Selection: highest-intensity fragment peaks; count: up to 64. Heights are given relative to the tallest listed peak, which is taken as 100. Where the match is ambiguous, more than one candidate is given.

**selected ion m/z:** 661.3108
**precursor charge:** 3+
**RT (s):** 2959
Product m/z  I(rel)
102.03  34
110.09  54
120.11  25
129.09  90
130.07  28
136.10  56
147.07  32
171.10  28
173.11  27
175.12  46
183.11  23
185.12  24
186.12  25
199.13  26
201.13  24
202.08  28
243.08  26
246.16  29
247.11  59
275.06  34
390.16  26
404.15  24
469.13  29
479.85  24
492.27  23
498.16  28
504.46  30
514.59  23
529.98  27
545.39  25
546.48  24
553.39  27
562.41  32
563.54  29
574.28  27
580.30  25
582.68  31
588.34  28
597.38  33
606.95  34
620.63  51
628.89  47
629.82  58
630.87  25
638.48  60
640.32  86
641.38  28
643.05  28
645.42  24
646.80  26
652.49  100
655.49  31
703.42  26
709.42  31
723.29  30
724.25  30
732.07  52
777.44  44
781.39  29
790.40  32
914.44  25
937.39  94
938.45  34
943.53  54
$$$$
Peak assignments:
110.09: immonium H
136.10: immonium Y
175.12: y1
390.16: y3
404.15: b3-NH3
492.27: a4
553.39: y4
582.68: y9^2+
640.32: y5
641.38: y5 M+1
646.80: y10^2+
655.49: p-H2O^3+
703.42: y11^2+
732.07: y12^2+
777.44: y6
781.39: y13^2+
914.44: b8-H2O
937.39: y7
938.45: y7 M+1
Proposed sequence: QYEVGLQNLC[+57.0215]HSYQSR
Reliability: 0.99
Molecular formula: C84H128N26O28S | Calculated monoisotopic mass: 1980.9112 Da | Mass error: -0.3 ppm | Explained intensity: 33% | Bond coverage: 11 of 15 | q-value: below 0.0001 | Source protein: ATPase MORC2A (Morc2a, Q69ZX6) | Species: Mus musculus

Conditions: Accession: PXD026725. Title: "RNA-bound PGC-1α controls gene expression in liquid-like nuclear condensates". Source organism: Mus musculus. Peptides were produced with trypsin as the protease. Fragment tolerance: 0.5 m/z.